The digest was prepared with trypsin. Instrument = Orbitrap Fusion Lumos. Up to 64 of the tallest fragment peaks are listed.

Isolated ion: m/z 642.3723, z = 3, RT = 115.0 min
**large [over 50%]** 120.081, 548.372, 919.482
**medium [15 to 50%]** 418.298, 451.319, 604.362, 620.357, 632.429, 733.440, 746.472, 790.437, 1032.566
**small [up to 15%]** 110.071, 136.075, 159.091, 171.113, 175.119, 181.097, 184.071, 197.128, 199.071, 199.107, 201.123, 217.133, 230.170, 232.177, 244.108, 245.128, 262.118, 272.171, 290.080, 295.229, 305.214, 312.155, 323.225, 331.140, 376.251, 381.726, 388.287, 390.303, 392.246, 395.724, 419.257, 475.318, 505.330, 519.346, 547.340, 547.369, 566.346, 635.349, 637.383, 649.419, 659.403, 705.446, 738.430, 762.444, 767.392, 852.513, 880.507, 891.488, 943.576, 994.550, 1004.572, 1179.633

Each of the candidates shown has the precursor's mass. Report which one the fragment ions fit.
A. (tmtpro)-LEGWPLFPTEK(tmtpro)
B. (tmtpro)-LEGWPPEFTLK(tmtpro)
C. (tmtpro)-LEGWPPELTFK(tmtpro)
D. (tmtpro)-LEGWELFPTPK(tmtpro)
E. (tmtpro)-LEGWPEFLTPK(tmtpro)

(tmtpro)-LEGWELFPTPK(tmtpro), labeled D. Matched fragment ions of the b and y series: 5 for A, 5 for B, 5 for C, 11 for D and 7 for E.

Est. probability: 99%
Peak labels: {"y2": 548.372, "b5": 919.482, "imm F": 120.081, "y1": 451.319, "y4": 746.472, "b3": 604.362, "b4": 790.437, "b6": 1032.566, "b1": 418.298, "whole tag": 305.214, "imm W": 159.091, "b2": 547.340, "internal PT-CO": 171.113, "internal PT": 199.107, "a4": 762.444, "a5": 891.488, "y3": 649.419, "a2": 519.346, "a1": 390.303, "a6": 1004.572, "internal PT-H2O": 181.097, "b7": 1179.633, "internal GW": 244.108, "internal FP": 245.128, "internal FP-CO": 217.133}
Probably co-isolated: (tmtpro)-ITLPVDFVTADK(tmtpro) [z=3] - y2 566.346, b3 632.429, y3 637.383, y4 738.430, b6 943.576